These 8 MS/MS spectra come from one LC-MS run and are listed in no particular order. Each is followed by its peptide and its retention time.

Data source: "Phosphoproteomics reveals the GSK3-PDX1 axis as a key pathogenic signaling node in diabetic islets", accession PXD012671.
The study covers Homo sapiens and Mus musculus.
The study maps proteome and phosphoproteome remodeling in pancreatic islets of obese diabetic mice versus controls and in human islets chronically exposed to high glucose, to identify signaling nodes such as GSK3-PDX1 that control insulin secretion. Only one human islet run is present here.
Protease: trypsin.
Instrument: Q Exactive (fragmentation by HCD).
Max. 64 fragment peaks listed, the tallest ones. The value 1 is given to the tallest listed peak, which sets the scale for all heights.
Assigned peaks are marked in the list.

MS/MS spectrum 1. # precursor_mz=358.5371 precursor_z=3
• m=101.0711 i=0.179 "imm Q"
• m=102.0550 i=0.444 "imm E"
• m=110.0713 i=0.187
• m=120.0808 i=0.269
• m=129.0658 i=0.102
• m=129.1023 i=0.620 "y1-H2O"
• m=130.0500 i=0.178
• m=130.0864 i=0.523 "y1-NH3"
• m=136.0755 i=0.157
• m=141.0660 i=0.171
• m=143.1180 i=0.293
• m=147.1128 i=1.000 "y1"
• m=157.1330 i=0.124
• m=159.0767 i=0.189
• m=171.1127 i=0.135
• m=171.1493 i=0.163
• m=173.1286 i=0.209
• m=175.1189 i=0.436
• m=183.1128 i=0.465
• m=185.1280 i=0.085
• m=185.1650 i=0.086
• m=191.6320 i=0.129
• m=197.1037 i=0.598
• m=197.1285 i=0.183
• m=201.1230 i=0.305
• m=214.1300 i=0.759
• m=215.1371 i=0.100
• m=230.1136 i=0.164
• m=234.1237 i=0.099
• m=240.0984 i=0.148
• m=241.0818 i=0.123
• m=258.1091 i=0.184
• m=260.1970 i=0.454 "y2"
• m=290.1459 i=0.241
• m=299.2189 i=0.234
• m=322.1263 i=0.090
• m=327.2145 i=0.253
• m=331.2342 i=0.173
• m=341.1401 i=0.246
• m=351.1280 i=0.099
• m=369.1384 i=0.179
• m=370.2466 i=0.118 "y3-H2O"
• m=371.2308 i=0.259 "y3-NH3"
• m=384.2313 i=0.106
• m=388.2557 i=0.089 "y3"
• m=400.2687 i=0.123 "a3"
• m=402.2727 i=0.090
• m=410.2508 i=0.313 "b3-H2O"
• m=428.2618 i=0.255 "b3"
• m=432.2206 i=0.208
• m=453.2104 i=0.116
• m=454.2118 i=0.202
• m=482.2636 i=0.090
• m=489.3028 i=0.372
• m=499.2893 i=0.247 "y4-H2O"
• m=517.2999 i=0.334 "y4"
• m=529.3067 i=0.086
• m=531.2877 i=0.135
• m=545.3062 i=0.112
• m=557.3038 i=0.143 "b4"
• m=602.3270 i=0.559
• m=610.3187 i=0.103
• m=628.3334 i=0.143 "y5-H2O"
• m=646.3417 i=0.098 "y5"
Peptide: KWLEEQLK
Certainty: near certain
Eluted at 24.5 min

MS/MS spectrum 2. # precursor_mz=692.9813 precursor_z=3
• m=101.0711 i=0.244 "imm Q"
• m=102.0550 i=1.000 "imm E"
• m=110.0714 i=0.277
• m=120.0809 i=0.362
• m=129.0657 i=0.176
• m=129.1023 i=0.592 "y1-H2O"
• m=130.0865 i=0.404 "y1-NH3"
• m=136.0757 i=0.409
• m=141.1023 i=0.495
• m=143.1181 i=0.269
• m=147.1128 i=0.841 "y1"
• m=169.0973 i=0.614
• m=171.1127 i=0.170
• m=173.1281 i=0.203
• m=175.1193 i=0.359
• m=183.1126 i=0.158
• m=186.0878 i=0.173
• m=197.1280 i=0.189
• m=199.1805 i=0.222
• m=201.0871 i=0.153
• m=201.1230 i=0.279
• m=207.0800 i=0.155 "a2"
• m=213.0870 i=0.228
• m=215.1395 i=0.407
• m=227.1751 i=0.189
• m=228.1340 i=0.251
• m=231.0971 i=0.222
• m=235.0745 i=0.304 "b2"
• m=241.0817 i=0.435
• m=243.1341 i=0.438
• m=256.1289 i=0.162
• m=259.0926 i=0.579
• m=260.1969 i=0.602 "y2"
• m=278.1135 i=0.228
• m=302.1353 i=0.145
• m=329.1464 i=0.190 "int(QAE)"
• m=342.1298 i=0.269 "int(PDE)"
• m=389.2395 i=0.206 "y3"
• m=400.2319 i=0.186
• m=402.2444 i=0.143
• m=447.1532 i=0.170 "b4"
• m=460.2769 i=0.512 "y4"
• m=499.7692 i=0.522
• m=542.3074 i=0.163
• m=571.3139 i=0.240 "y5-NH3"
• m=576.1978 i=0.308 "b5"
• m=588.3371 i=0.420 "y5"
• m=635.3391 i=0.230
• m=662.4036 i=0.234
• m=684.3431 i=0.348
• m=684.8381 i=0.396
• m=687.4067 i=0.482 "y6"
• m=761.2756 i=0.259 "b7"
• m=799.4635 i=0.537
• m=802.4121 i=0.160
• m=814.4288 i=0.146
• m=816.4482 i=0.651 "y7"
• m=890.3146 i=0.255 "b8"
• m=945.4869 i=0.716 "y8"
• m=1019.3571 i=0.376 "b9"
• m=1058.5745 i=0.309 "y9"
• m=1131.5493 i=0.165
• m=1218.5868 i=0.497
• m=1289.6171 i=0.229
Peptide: M[Oxidation]SPDEGQEELEEVQAELK
Certainty: near certain
Eluted at 80.8 min

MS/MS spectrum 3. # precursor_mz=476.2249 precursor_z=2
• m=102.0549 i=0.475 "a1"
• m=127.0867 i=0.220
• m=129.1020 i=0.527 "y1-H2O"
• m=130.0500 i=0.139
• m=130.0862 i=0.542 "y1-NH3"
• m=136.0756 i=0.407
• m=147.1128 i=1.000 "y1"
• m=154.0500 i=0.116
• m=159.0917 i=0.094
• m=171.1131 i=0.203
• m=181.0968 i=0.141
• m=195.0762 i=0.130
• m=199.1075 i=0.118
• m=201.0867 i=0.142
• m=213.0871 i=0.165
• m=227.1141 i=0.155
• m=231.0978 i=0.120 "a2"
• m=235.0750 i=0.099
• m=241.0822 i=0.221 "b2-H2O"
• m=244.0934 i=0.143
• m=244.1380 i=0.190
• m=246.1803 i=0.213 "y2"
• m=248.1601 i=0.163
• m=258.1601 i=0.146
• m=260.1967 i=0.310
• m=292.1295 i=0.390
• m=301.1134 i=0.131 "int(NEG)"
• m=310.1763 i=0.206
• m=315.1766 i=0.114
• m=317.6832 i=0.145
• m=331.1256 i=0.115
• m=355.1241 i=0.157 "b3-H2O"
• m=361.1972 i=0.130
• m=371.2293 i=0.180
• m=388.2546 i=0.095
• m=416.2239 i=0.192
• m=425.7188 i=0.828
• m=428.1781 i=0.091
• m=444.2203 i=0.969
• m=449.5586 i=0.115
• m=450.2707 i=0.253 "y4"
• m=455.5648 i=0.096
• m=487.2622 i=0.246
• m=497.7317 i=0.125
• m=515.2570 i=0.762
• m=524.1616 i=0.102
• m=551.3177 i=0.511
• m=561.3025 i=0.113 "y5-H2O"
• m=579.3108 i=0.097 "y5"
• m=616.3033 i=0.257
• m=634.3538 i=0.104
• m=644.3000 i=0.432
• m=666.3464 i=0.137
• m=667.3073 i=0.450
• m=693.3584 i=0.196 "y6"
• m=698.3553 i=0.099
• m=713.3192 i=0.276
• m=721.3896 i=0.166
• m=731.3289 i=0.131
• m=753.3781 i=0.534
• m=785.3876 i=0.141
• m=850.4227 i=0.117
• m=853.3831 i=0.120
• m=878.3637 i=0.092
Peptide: EENEGFVK
Certainty: near certain
Likely co-fragmented peptide: SRAEAESM[Oxidation]YQIK (3+), giving b2 244.1380, y2 260.1967, b3 315.1766, y3 388.2546, b4 444.2203, b5 515.2570, y4 551.3177, b6 644.3000, y5 698.3553, b7 731.3289, y6 785.3876, b8 878.3637
Eluted at 26.8 min

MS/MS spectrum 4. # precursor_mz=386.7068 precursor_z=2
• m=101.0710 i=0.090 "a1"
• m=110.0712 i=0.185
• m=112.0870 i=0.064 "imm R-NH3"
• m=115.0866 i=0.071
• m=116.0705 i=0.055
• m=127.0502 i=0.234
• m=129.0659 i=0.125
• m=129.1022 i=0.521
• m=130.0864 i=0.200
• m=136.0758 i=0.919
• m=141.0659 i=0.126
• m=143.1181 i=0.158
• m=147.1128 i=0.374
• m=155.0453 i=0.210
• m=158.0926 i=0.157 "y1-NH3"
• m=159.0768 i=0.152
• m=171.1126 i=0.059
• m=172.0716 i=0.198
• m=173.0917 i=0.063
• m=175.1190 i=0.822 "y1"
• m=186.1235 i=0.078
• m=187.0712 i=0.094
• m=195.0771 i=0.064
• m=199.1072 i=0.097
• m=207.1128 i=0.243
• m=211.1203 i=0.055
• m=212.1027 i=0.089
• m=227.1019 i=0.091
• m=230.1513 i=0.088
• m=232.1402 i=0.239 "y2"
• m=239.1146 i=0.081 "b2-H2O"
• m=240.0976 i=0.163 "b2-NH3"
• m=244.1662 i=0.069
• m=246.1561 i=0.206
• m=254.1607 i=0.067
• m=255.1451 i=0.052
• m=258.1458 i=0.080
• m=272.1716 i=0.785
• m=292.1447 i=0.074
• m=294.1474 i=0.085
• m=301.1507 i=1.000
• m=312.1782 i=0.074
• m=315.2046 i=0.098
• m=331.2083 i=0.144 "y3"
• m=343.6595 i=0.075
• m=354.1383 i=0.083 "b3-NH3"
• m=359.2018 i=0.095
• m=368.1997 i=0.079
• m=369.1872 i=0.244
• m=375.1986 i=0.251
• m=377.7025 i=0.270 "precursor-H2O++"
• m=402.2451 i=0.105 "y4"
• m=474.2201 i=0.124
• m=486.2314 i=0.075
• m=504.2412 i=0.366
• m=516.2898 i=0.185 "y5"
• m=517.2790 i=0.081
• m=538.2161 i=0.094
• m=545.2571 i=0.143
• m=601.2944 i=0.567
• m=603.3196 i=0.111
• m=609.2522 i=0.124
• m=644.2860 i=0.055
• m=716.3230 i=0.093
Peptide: QQNAVGR
Certainty: near certain
Eluted at 8.6 min

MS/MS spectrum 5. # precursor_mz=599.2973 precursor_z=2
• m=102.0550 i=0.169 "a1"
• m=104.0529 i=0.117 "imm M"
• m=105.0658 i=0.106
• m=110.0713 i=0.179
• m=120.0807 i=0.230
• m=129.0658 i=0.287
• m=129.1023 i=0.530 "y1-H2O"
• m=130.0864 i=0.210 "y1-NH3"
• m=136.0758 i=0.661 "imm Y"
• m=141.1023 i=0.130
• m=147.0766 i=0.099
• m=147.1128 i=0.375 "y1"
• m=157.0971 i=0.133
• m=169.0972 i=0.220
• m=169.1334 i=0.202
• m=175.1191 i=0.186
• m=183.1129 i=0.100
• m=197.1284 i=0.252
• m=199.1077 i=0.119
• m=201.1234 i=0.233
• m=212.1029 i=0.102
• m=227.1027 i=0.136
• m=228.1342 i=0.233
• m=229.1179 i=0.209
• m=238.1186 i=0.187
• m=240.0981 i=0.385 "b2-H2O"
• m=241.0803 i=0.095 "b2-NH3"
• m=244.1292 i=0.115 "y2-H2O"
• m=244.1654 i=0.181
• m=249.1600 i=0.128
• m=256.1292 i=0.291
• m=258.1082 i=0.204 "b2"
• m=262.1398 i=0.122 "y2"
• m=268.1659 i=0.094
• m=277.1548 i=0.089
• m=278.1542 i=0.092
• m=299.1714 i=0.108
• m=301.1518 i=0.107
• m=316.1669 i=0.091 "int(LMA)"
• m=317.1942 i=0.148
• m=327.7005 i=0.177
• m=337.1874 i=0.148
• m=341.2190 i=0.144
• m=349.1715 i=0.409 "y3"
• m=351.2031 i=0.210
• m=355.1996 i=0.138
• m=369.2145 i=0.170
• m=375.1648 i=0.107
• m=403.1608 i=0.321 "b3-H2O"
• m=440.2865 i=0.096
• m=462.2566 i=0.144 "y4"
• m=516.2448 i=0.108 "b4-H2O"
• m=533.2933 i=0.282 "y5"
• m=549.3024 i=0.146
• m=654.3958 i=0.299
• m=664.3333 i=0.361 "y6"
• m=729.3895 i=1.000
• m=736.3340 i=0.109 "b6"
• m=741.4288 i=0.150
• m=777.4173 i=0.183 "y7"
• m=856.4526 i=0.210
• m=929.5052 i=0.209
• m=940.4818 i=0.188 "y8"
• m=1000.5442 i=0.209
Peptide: EQYLMAISDK
Certainty: near certain
Eluted at 64.4 min

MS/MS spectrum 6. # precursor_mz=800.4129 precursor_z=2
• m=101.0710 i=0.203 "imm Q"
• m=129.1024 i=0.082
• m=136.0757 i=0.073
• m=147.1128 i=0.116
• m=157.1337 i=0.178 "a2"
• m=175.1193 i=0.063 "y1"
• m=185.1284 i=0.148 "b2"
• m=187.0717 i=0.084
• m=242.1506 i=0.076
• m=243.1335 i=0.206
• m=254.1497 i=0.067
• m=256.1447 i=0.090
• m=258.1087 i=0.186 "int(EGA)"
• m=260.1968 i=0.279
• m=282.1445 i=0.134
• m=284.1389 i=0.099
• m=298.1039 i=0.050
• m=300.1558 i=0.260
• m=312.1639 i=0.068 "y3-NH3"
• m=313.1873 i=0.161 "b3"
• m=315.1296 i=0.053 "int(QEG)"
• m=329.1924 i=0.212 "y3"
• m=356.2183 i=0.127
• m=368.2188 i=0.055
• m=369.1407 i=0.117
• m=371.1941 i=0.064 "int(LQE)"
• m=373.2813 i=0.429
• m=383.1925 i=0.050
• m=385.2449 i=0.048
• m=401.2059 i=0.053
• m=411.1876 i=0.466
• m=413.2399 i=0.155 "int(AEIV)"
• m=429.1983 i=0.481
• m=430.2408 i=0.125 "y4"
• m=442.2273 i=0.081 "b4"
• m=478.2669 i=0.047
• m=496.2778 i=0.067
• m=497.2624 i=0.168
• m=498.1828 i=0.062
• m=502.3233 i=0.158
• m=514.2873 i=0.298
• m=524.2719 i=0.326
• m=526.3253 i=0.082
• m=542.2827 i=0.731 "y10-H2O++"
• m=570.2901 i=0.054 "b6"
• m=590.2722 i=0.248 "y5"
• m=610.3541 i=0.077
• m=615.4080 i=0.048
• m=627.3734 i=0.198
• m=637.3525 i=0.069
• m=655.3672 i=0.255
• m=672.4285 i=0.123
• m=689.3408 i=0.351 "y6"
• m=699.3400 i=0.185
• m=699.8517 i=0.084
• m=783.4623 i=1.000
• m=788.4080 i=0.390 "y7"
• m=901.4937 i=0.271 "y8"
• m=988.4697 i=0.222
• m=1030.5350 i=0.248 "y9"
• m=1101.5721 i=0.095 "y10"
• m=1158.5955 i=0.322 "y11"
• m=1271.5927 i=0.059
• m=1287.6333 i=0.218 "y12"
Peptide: ALQEGAEIVVC[Carbamidomethyl]TPGR
Certainty: near certain
Eluted at 66.1 min

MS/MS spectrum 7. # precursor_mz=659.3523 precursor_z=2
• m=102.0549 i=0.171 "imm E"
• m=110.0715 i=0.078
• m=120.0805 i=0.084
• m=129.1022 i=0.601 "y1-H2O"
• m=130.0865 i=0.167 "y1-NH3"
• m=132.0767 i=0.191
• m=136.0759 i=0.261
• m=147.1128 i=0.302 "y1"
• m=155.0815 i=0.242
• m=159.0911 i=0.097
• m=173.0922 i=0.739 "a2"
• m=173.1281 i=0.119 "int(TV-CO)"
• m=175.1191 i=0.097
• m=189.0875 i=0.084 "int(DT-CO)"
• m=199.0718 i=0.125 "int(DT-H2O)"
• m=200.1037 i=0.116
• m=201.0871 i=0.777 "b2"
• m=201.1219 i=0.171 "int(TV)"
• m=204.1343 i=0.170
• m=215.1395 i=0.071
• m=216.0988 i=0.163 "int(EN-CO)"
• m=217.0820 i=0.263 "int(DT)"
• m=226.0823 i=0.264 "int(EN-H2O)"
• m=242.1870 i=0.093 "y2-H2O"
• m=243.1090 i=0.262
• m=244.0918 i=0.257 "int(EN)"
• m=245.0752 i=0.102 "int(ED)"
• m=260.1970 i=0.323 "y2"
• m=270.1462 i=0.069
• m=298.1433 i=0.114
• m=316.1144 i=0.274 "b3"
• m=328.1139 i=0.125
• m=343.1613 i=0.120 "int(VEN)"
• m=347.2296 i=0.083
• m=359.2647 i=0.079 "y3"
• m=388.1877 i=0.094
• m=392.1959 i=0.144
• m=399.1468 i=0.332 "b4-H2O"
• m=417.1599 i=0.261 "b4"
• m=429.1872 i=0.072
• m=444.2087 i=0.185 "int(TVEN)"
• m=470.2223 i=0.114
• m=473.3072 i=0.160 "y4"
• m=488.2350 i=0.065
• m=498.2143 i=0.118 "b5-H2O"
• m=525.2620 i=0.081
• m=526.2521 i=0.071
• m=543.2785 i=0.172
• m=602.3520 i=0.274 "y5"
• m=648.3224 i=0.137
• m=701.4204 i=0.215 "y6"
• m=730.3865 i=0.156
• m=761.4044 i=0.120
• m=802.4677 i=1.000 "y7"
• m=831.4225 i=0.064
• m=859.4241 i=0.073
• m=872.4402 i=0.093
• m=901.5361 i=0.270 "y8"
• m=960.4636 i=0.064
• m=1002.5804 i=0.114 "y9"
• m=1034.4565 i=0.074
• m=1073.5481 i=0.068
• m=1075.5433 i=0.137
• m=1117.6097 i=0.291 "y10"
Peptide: AEDTVTVENVLK
Certainty: near certain
Eluted at 67.4 min

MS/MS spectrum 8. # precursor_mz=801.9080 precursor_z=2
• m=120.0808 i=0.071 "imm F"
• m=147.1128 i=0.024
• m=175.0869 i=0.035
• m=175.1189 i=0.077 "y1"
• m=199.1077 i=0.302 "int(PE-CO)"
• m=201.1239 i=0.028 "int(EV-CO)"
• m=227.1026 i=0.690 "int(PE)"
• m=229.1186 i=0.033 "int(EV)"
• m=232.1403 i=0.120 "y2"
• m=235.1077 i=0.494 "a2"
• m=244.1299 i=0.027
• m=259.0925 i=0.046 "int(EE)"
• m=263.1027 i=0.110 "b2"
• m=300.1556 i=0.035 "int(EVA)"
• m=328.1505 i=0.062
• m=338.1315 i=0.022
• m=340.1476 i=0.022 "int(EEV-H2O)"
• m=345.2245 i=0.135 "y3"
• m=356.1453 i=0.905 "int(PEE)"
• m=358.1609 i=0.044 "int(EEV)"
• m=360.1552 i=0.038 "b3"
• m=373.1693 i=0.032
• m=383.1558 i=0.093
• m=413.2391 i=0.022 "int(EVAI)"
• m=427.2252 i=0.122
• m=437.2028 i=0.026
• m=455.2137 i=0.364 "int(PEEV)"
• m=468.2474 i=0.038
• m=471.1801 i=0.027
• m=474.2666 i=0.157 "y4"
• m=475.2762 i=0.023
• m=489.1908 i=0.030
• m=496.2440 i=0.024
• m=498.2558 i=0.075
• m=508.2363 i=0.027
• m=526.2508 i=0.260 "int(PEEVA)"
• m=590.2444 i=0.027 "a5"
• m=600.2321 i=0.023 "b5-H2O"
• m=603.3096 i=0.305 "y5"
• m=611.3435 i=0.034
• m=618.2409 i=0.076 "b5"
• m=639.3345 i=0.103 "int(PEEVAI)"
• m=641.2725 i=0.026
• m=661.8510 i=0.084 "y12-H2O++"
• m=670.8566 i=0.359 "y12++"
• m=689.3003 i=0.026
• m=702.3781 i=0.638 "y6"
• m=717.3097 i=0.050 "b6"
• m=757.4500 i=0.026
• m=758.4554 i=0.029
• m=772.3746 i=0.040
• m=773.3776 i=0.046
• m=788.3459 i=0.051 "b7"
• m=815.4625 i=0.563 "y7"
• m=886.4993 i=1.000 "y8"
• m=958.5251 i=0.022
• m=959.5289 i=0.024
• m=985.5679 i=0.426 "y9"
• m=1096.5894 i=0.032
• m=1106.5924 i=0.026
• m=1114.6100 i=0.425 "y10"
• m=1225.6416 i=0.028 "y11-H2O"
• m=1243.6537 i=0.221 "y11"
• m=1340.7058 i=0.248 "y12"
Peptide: DFPEEVAIVEELGR
Certainty: near certain
Eluted at 102.4 min